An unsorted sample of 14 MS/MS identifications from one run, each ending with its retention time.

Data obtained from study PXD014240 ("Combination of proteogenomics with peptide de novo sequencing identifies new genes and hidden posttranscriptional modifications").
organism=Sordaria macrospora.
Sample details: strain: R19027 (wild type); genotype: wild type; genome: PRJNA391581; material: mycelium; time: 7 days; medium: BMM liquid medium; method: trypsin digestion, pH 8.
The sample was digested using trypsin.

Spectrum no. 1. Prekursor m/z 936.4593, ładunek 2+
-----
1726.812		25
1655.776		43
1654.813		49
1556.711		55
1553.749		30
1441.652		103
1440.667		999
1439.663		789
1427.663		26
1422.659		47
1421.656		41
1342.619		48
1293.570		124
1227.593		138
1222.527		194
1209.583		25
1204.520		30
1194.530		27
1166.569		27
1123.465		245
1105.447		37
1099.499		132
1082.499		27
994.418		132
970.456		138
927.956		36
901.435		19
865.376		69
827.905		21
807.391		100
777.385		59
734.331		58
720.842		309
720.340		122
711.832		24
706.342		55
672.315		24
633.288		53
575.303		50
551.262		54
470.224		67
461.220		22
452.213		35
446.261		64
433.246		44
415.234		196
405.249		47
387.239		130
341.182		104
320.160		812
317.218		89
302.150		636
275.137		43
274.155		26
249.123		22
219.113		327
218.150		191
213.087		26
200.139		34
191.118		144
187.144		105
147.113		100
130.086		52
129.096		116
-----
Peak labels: [(147.113, "y1"), (218.150, "y2"), (317.218, "y3"), (446.261, "y4"), (575.303, "y5"), (706.342, "y6"), (807.391, "y7"), (970.456, "y8"), (1099.499, "y9"), (1227.593, "y10"), (1342.619, "y11"), (1439.663, "y12"), (720.340, "y12 2+"), (219.113, "b2"), (320.160, "b3"), (433.246, "b4"), (1166.569, "b10"), (130.086, "y1-NH3"), (200.139, "y2-H2O"), (1209.583, "y10-H2O"), (1421.656, "y12-H2O"), (711.832, "y12-NH3 2+"), (302.150, "b3-H2O"), (415.234, "b4-H2O"), (191.118, "a2"), (405.249, "a4"), (213.087, "PD internal"), (249.123, "FT internal"), (341.182, "PDK internal"), (470.224, "PDKE internal"), (633.288, "PDKEY internal"), (734.331, "PDKEYT internal"), (1422.659, "y12-H2O 13C"), (1440.667, "y12 13C")]
Candidate peptides:
1. AFTIPDKEYTMEEVAK (near certain, 99%)
Eluted at 49.7 min

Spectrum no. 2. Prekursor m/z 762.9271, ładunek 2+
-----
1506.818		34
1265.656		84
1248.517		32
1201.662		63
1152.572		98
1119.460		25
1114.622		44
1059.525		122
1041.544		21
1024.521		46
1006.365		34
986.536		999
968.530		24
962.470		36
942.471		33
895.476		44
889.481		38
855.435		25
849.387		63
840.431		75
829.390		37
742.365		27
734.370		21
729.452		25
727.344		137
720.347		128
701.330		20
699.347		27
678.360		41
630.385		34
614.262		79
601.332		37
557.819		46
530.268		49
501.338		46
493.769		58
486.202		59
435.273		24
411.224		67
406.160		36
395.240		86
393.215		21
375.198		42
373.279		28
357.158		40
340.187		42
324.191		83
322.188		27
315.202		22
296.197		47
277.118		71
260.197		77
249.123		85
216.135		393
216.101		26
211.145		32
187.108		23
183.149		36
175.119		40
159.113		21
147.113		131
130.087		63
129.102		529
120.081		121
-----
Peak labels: [(147.113, "y1"), (260.197, "y2"), (373.279, "y3"), (501.338, "y4"), (630.385, "y5"), (729.452, "y6"), (889.481, "y7"), (986.536, "y8"), (493.769, "y8 2+"), (1114.622, "y9"), (557.819, "y9 2+"), (1201.662, "y10"), (601.332, "y10 2+"), (324.191, "b3"), (411.224, "b4"), (895.476, "b8"), (1024.521, "b9"), (1152.572, "b10"), (1265.656, "b11"), (129.102, "y1-H2O"), (130.087, "y1-NH3"), (968.530, "y8-H2O"), (393.215, "b4-H2O"), (296.197, "a3"), (159.113, "VS-CO internal"), (187.108, "VS internal"), (216.135, "SK internal"), (315.202, "VSK internal"), (357.158, "PC(+57.02)V internal"), (486.202, "PC(+57.02)VE internal"), (614.262, "PC(+57.02)VEQ internal"), (727.344, "PC(+57.02)VEQL internal")]
Candidate peptides:
1. (-17.03)-QLVSKPC(+57.02)VEQLIK (near certain, 99%)
Eluted at 60.9 min

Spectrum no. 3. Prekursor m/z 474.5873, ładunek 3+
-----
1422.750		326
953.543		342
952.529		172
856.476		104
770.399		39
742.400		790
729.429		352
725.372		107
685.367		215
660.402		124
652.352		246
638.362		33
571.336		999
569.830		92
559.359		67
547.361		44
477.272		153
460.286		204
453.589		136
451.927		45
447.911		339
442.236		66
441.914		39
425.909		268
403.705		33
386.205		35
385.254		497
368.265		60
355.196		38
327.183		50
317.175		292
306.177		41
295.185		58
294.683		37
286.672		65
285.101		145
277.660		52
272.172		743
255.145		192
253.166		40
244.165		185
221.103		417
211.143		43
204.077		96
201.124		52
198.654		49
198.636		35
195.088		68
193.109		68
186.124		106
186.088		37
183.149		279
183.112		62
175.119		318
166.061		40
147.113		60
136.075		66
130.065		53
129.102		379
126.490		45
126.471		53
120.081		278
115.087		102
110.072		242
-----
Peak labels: [(175.119, "y1"), (272.172, "y2"), (385.254, "y3"), (571.336, "y4"), (685.367, "y5"), (742.400, "y6"), (952.529, "y8"), (285.101, "b2"), (255.145, "y2-NH3"), (277.660, "y4-NH3 2+"), (725.372, "y6-NH3"), (221.103, "b2-CH4SO"), (183.149, "PI-CO internal"), (186.124, "GK internal"), (195.088, "HG internal"), (211.143, "PI internal"), (110.072, "immonium H")]
Candidate peptides:
1. M(+15.99)HGKPIGNWLPR (near certain, 99%)
Eluted at 25.2 min

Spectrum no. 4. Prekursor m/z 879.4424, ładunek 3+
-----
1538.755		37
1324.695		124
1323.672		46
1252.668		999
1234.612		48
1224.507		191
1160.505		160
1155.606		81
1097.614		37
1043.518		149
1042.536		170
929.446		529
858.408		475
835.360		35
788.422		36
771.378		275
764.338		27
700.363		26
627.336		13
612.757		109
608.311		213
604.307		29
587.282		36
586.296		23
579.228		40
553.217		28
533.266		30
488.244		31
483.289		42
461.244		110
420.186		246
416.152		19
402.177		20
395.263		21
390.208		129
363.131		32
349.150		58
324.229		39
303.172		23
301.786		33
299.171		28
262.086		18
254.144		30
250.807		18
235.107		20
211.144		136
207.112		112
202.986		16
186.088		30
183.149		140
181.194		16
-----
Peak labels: [(303.172, "y2"), (390.208, "y3"), (461.244, "y4"), (608.311, "y5"), (771.378, "y6"), (858.408, "y7"), (929.446, "y8"), (1042.536, "y9"), (1155.606, "y10"), (1252.668, "y11"), (235.107, "b2"), (349.150, "b3"), (420.186, "b4"), (533.266, "b5"), (604.307, "b6"), (788.422, "b8"), (1043.518, "y19-H2O 2+"), (402.177, "b4-H2O"), (586.296, "b6-H2O"), (587.282, "b6-NH3"), (700.363, "b7-NH3"), (207.112, "a2"), (183.149, "PL-CO internal"), (186.088, "NA internal"), (211.144, "PL internal"), (262.086, "M(+15.99)N internal"), (299.171, "NAI internal"), (324.229, "PLL internal"), (363.131, "M(+15.99)NT internal"), (395.263, "APLL internal")]
Candidate peptides:
1. SFNAIALAYM(+15.99)NTAPLLASYFASQR (near certain, 99%)
Eluted at 111.0 min

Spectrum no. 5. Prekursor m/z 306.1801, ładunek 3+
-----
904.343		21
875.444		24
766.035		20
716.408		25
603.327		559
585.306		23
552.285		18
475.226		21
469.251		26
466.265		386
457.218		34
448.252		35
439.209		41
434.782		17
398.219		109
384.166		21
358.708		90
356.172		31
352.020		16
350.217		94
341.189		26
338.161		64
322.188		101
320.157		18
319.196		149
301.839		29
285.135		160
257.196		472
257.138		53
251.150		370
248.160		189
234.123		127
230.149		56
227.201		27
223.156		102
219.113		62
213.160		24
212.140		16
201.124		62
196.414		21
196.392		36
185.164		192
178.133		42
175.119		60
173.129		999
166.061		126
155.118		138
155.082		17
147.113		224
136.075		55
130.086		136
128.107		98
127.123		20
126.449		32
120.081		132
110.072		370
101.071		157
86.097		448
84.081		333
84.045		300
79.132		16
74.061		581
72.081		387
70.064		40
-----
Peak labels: [(147.113, "y1"), (74.061, "y1 2+"), (248.160, "y2"), (319.196, "y3"), (466.265, "y4"), (603.327, "y5"), (716.408, "y6"), (358.708, "y6 2+"), (201.124, "b2"), (130.086, "y1-NH3"), (230.149, "y2-H2O"), (448.252, "y4-H2O"), (173.129, "a2"), (185.164, "VL-CO internal"), (213.160, "VL internal"), (219.113, "FA internal"), (223.156, "LH-CO internal"), (251.150, "LH internal"), (257.138, "HF-CO internal"), (285.135, "HF internal"), (320.157, "FAT internal"), (350.217, "VLH internal"), (356.172, "HFA internal"), (398.219, "LHF internal"), (457.218, "HFAT internal"), (72.081, "immonium V"), (84.081, "immonium K-NH3"), (86.097, "immonium L/I"), (110.072, "immonium H"), (120.081, "immonium F")]
Candidate peptides:
1. TVLHFATK (near certain, 99%)
Eluted at 16.2 min

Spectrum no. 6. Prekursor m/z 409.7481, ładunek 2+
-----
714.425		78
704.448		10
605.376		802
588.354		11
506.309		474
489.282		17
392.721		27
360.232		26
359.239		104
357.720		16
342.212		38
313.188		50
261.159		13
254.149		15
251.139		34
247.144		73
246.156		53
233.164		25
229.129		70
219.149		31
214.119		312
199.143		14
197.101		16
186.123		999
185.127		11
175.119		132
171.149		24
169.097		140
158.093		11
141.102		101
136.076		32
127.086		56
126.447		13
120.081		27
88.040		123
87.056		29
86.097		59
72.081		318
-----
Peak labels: [(175.119, "y1"), (246.156, "y2"), (359.239, "y3"), (506.309, "y4"), (605.376, "y5"), (704.448, "y6"), (214.119, "b2"), (313.188, "b3"), (158.093, "y1-NH3"), (229.129, "y2-NH3"), (342.212, "y3-NH3"), (489.282, "y4-NH3"), (588.354, "y5-NH3"), (87.056, "a1"), (186.123, "a2"), (171.149, "VV-CO internal"), (185.127, "IA internal"), (199.143, "VV internal"), (219.149, "VF-CO internal"), (233.164, "FI-CO internal"), (247.144, "VF internal"), (261.159, "FI internal"), (72.081, "immonium V"), (86.097, "immonium L/I"), (120.081, "immonium F")]
Candidate peptides:
1. NVVFIAR (near certain, 99%)
Eluted at 33.4 min

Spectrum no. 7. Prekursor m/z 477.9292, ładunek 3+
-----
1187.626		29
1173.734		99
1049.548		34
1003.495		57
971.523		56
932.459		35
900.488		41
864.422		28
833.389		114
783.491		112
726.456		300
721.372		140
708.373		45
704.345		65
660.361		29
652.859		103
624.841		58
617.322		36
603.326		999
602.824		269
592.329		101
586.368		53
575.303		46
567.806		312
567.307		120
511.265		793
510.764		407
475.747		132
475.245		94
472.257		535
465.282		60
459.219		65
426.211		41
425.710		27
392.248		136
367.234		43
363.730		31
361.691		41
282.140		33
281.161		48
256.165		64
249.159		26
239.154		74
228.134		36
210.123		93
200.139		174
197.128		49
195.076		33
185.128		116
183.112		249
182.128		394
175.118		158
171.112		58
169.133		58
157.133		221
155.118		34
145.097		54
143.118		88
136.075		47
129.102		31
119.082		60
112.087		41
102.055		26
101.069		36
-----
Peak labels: [(175.118, "y1"), (592.329, "y4"), (721.372, "y5"), (425.710, "y6 2+"), (475.245, "y7 2+"), (510.764, "y8 2+"), (567.307, "y9 2+"), (602.824, "y10 2+"), (228.134, "b2"), (575.303, "y4-NH3"), (704.345, "y5-NH3"), (833.389, "y6-NH3"), (932.459, "y7-NH3"), (1003.495, "y8-NH3"), (210.123, "b2-H2O"), (281.161, "b3-H2O"), (465.282, "b5-H2O"), (101.069, "a1"), (200.139, "a2"), (256.165, "AIA internal"), (102.055, "immonium E"), (112.087, "immonium R-NH3")]
Candidate peptides:
1. QVAIAVEEFNRR (near certain, 99%)
Eluted at 36.5 min

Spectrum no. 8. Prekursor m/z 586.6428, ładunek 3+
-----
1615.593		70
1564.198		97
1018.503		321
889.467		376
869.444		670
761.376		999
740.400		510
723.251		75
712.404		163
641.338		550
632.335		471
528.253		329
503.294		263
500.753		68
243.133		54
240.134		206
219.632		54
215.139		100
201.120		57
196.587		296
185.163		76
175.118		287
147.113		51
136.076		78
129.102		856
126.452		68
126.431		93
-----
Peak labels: [(175.118, "y1"), (503.294, "y4"), (632.335, "y5"), (761.376, "y6"), (889.467, "y7"), (1018.503, "y8"), (528.253, "b6"), (641.338, "b7"), (740.400, "b8"), (869.444, "b9"), (500.753, "y8-H2O 2+"), (712.404, "a8")]
Candidate peptides:
1. AAGRGDLVEKEESQIR (near certain, 99%)
Eluted at 18.4 min

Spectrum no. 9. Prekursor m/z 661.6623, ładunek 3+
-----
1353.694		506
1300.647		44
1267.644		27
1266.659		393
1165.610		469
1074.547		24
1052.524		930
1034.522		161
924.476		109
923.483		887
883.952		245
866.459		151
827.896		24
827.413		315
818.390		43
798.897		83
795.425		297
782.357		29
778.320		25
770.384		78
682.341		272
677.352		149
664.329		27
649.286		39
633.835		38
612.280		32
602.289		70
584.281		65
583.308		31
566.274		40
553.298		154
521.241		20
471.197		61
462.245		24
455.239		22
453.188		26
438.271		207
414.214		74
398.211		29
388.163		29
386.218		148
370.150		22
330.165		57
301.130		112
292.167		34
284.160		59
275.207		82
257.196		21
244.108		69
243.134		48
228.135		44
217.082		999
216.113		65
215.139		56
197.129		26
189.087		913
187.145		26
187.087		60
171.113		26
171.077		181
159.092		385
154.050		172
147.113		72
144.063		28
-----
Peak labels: [(147.113, "y1"), (275.207, "y2"), (438.271, "y3"), (553.298, "y4"), (682.341, "y5"), (795.425, "y6"), (866.459, "y7"), (923.483, "y8"), (462.245, "y8 2+"), (1052.524, "y9"), (1165.610, "y10"), (583.308, "y10 2+"), (1266.659, "y11"), (633.835, "y11 2+"), (1353.694, "y12"), (677.352, "y12 2+"), (770.384, "y13 2+"), (798.897, "y14 2+"), (827.413, "y15 2+"), (883.952, "y16 2+"), (217.082, "b2"), (330.165, "b3"), (257.196, "y2-H2O"), (664.329, "y5-H2O"), (1034.522, "y9-H2O"), (612.280, "b6-H2O"), (189.087, "a2"), (171.113, "LG internal"), (187.145, "TL-CO internal"), (197.129, "TL-H2O internal"), (215.139, "TL internal"), (216.113, "GW-CO internal"), (228.135, "LGG internal"), (243.134, "EL internal"), (244.108, "GW internal"), (292.167, "YK internal"), (301.130, "GGW internal"), (388.163, "GGWS internal"), (414.214, "LGGW internal"), (159.092, "immonium W")]
Candidate peptides:
1. SELGGWSTLEGAIEDYKK (near certain, 99%)
Eluted at 66.8 min

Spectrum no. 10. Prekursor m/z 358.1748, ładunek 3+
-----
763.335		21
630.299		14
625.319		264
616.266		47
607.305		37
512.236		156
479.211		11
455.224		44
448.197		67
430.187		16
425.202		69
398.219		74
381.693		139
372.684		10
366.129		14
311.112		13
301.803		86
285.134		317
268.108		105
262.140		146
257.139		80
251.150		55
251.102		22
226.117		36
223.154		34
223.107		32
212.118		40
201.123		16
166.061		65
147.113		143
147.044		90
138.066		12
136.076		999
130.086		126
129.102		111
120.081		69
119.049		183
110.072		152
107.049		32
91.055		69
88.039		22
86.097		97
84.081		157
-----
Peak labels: [(147.113, "y1"), (262.140, "y2"), (425.202, "y3"), (512.236, "y4"), (625.319, "y5"), (381.693, "y6 2+"), (455.224, "y7 2+"), (448.197, "b3"), (129.102, "y1-H2O"), (130.086, "y1-NH3"), (607.305, "y5-H2O"), (372.684, "y6-H2O 2+"), (430.187, "b3-H2O"), (630.299, "b5-H2O"), (201.123, "LS internal"), (223.107, "SY-CO internal"), (223.154, "HL-CO internal"), (251.102, "SY internal"), (251.150, "HL internal"), (257.139, "FH-CO internal"), (285.134, "FH internal"), (366.129, "SYD internal"), (398.219, "FHL internal"), (479.211, "LSYD internal"), (84.081, "immonium K-NH3"), (86.097, "immonium L/I"), (88.039, "immonium D"), (110.072, "immonium H"), (120.081, "immonium F"), (136.076, "immonium Y")]
Candidate peptides:
1. YFHLSYDK (near certain, 99%)
Eluted at 26.6 min

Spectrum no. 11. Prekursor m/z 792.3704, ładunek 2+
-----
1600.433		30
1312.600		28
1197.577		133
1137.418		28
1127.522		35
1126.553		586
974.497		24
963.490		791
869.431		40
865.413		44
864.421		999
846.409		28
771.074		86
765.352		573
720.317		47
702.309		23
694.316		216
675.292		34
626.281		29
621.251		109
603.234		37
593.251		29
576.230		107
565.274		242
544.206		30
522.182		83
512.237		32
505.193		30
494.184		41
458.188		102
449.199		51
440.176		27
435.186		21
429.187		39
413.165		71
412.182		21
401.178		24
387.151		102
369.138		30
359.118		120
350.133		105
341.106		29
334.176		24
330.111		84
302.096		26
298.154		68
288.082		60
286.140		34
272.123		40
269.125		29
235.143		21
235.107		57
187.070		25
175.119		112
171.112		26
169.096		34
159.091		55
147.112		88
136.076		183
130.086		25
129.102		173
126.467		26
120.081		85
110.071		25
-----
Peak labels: [(175.119, "y1"), (565.274, "y5"), (694.316, "y6"), (765.352, "y7"), (864.421, "y8"), (963.490, "y9"), (1126.553, "y10"), (272.123, "b3"), (387.151, "b4"), (458.188, "b5"), (621.251, "b6"), (720.317, "b7"), (846.409, "y8-H2O"), (369.138, "b4-H2O"), (440.176, "b5-H2O"), (603.234, "b6-H2O"), (702.309, "b7-H2O"), (129.102, "a2"), (171.112, "VA internal"), (187.070, "DA internal"), (235.107, "AY internal"), (288.082, "GDD internal"), (302.096, "DDA internal"), (334.176, "AYV internal"), (350.133, "DAY internal"), (359.118, "GDDA internal"), (449.199, "DAYV internal"), (120.081, "immonium F"), (136.076, "immonium Y")]
Candidate peptides:
1. VGDDAYVVAEGGFER (near certain, 99%)
Eluted at 50.2 min

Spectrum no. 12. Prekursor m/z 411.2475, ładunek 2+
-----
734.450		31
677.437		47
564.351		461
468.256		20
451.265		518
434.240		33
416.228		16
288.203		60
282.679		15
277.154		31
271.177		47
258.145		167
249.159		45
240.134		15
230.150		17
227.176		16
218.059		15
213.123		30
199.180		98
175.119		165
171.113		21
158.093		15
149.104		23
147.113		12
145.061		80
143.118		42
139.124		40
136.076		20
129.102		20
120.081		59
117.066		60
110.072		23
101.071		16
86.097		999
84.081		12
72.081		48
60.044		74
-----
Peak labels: [(175.119, "y1"), (288.203, "y2"), (451.265, "y3"), (564.351, "y4"), (282.679, "y4 2+"), (677.437, "y5"), (734.450, "y6"), (145.061, "b2"), (258.145, "b3"), (158.093, "y1-NH3"), (271.177, "y2-NH3"), (434.240, "y3-NH3"), (240.134, "b3-H2O"), (60.044, "a1"), (117.066, "a2"), (230.150, "a3"), (143.118, "GL-CO internal"), (171.113, "GL internal"), (199.180, "LI-CO internal"), (227.176, "LI internal"), (249.159, "IY-CO internal"), (277.154, "IY internal"), (86.097, "immonium L/I"), (136.076, "immonium Y")]
Candidate peptides:
1. SGLIYLR (near certain, 99%)
Eluted at 40.3 min

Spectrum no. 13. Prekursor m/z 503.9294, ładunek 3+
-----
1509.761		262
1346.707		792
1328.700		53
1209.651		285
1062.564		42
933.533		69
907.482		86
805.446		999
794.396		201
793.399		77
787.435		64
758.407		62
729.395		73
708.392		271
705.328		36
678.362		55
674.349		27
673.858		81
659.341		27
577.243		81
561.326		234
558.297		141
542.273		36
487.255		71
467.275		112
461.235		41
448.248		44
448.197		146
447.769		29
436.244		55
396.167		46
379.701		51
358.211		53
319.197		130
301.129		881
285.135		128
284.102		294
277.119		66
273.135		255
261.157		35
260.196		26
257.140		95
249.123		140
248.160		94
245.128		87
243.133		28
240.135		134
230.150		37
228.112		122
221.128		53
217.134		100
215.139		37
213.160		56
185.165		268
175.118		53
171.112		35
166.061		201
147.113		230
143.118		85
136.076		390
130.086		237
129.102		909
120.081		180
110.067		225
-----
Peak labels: [(147.113, "y1"), (248.160, "y2"), (319.197, "y3"), (561.326, "y5"), (708.392, "y6"), (805.446, "y7"), (933.533, "y8"), (467.275, "y8 2+"), (1209.651, "y10"), (1346.707, "y11"), (673.858, "y11 2+"), (301.129, "b2"), (448.197, "b3"), (577.243, "b4"), (705.328, "b5"), (129.102, "y1-H2O"), (130.086, "y1-NH3"), (230.150, "y2-H2O"), (787.435, "y7-H2O"), (1328.700, "y11-H2O"), (273.135, "a2"), (215.139, "LE-CO internal"), (217.134, "PF-CO internal"), (243.133, "LE internal"), (245.128, "PF internal"), (249.123, "FE-CO internal"), (257.140, "HF-CO internal"), (261.157, "FL internal"), (277.119, "FE internal"), (285.135, "HF internal"), (358.211, "PFL internal"), (461.235, "FLEA internal"), (487.255, "PFLE internal"), (542.273, "HFEK internal"), (659.341, "PFLEAT internal"), (120.081, "immonium F"), (136.076, "immonium Y")]
Candidate peptides:
1. YHFEKPFLEATK (near certain, 99%)
Eluted at 32.9 min

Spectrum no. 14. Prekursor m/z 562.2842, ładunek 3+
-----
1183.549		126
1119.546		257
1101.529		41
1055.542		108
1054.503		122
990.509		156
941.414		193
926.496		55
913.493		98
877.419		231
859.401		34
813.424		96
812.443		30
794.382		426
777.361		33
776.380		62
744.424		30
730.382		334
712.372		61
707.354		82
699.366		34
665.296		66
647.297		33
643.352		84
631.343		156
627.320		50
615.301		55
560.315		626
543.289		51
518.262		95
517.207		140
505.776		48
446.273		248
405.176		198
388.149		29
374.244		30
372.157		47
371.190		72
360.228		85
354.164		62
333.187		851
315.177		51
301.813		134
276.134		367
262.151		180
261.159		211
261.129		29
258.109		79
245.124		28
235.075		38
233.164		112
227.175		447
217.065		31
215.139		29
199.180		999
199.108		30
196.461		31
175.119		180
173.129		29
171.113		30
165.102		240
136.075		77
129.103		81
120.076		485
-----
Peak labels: [(175.119, "y1"), (262.151, "y2"), (333.187, "y3"), (446.273, "y4"), (560.315, "y5"), (707.354, "y6"), (794.382, "y7"), (941.414, "y8"), (1054.503, "y9"), (1183.549, "y10"), (227.175, "b2"), (374.244, "b3"), (631.343, "b5"), (744.424, "b6"), (245.124, "y2-NH3"), (315.177, "y3-H2O"), (543.289, "y5-NH3"), (643.352, "y6-CH4SO"), (730.382, "y7-CH4SO"), (777.361, "y7-NH3"), (877.419, "y8-CH4SO"), (990.509, "y9-CH4SO"), (1119.546, "y10-CH4SO"), (647.297, "y11-H2O 2+"), (199.180, "a2"), (217.065, "M(+15.99)S-H2O internal"), (233.164, "LF-CO internal"), (235.075, "M(+15.99)S internal"), (258.109, "QE internal"), (261.159, "LF internal"), (276.134, "FQ internal"), (371.190, "QEL internal"), (405.176, "FQE internal"), (518.262, "LFQE internal")]
Candidate peptides:
1. LLFQELM(+15.99)SM(+15.99)NIASR (near certain, 99%)
Eluted at 64.1 min